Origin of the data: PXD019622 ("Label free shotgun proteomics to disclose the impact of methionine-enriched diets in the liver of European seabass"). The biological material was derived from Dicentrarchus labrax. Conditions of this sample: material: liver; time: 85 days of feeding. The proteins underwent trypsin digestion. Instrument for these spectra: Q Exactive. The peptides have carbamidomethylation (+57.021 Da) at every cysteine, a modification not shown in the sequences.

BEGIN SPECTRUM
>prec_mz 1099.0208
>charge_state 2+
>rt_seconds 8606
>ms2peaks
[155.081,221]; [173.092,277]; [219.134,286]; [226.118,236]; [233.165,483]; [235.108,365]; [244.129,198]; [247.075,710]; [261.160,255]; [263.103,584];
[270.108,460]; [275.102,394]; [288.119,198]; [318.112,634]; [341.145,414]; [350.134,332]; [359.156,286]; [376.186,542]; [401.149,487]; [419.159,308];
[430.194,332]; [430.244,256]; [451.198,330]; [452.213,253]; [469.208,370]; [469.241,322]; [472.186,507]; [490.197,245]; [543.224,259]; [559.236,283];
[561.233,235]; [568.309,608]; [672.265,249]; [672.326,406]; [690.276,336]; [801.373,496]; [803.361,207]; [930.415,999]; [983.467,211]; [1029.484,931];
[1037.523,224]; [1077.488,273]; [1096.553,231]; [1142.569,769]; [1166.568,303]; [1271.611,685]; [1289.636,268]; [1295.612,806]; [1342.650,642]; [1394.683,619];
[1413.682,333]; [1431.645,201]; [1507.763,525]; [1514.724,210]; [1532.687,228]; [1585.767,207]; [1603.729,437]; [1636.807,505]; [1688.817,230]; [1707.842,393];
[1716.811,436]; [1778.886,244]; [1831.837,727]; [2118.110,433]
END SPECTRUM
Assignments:
mz,ion
219.134,y2 +LS
1037.523,y9
1166.568,y10 +E
1295.612,y11 +E
1394.683,y12 +V
1507.763,y13 +L
1636.807,y14 +E
1707.842,y15 +A
1778.886,y16 +A
247.075,b2 +MD
318.112,b3 +A
419.159,b4 +T
490.197,b5 +A
561.233,b6 +A
690.276,b7 +E
803.361,b8 +L
1431.645,b13
1532.687,b14 +T
1603.729,b15 +A
1716.811,b16 +L
1831.837,b17 +D
401.149,b4-H2O
472.186,b5-H2O
543.224,b6-H2O
672.265,b7-H2O
1688.817,a16
226.118,internal ATA-H2O
244.129,internal ATA
270.108,internal DAT-H2O
288.119,internal DAT
359.156,internal DATA
376.186,internal LDF
Top hit: MDATAAELVEERDTALDFLS
Confidence in the match: high, 99%
Chemical formula: C93H149N23O36S; Monoisotopic mass: 2196.0256 Da; Precursor mass error: +0.6 ppm; Intensity explained: 48%; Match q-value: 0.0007; Protein match: Malate dehydrogenase (LOC127355049, A0A8C4GJ15); Protein positions: 313-332; Organism: Dicentrarchus labrax; Observed mass: 2196.027 Da